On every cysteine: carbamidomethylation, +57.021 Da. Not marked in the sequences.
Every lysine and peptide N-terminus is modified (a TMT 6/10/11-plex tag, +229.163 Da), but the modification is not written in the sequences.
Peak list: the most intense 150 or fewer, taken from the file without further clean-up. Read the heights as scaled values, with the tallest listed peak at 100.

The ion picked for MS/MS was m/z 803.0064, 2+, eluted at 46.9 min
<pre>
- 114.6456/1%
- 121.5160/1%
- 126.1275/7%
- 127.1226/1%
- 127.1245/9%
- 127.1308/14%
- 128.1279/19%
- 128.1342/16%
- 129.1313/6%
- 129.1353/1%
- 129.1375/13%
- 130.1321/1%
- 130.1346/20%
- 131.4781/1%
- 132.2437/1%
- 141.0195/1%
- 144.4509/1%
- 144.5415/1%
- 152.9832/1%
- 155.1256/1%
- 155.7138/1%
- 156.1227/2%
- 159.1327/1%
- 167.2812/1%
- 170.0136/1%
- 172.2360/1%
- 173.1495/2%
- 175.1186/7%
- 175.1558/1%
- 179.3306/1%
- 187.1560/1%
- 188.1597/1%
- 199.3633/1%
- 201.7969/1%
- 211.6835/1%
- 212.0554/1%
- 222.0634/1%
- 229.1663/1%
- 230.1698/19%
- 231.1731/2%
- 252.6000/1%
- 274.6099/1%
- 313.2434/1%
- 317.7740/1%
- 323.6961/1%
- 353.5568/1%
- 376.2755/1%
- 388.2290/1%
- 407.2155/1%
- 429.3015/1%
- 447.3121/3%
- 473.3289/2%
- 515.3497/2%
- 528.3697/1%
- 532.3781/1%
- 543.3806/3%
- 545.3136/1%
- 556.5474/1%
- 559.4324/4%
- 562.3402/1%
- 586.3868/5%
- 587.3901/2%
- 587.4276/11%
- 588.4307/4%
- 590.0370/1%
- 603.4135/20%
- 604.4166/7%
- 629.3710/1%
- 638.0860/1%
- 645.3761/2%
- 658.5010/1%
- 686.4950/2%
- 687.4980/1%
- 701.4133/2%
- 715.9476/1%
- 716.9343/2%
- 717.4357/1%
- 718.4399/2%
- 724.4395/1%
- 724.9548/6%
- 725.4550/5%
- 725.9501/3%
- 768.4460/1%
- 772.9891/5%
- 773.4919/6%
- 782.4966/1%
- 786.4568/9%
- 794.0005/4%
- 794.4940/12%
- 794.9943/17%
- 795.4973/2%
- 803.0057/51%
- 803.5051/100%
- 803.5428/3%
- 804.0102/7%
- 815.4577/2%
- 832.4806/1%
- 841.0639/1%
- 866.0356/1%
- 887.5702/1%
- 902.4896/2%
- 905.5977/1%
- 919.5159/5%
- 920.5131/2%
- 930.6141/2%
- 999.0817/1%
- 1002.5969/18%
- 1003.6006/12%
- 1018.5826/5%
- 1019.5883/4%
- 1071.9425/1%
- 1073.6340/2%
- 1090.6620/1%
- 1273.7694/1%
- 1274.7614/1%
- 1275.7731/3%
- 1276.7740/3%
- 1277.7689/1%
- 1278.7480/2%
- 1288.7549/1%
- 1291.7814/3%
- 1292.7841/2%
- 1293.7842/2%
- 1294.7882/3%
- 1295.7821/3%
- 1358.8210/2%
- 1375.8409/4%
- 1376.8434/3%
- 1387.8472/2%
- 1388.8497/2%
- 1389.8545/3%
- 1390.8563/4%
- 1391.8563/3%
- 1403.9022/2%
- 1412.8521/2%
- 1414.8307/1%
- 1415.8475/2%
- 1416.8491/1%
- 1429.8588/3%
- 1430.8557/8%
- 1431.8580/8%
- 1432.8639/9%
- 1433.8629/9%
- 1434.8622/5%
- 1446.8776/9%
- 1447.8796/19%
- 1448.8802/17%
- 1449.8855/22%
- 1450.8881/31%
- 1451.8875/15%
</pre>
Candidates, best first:
  KVSNDAKR, probability 99%
Calculated monoisotopic mass: 1603.9978 Da | Precursor error: +0.3 ppm | Intensity explained: 45% | Backbone bonds with an ion: 7 of 7 | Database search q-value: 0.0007 | Protein: Protein disulfide-isomerase A4 (PDIA4, P13667) | Position in protein: 401-408 | Organism: Homo sapiens
What each peak is: 175.1186: y1 | 532.3781: y2 | 603.4135: y3 | 718.4399: y4 | 832.4806: y5 | 919.5159: y6 | 1018.5826: y7 | 587.4276: b1 | 686.4950: b2 | 887.5702: b4 | 1002.5969: b5 | 1073.6340: b6 | 715.9476: b7^2 | 515.3497: y2-17 | 586.3868: y3-17 | 701.4133: y4-17 | 815.4577: y5-17 | 902.4896: y6-17 | 559.4324: a1 | 658.5010: a2 | 794.0005: p-18^2 | 794.4940: p-17^2 | 803.0057: p^2 | 230.1698: whole tag | 126.1275: reporter | 127.1226: reporter | 127.1245: reporter | 127.1308: reporter | 128.1279: reporter | 128.1342: reporter | 129.1313: reporter | 129.1353: reporter | 129.1375: reporter | 130.1321: reporter | 130.1346: reporter | 231.1731: whole tag 13C | 587.3901: y3-17 13C | 588.4307: b1 13C | 604.4166: y3 13C | 687.4980: b2 13C | 794.9943: p-17^2 13C | 795.4973: p-17^2 13C2 | 920.5131: y6 13C | 1003.6006: b5 13C | 1019.5883: y7 13C

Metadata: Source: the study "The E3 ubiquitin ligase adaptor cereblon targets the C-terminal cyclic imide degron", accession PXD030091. Species listed for the study: Homo sapiens and Bos taurus. Recorded for this sample: strain: MM.1S; material: cells. The peptides result from digestion with trypsin. For these measurements the instrument was Orbitrap Fusion Lumos and fragmentation was done by HCD.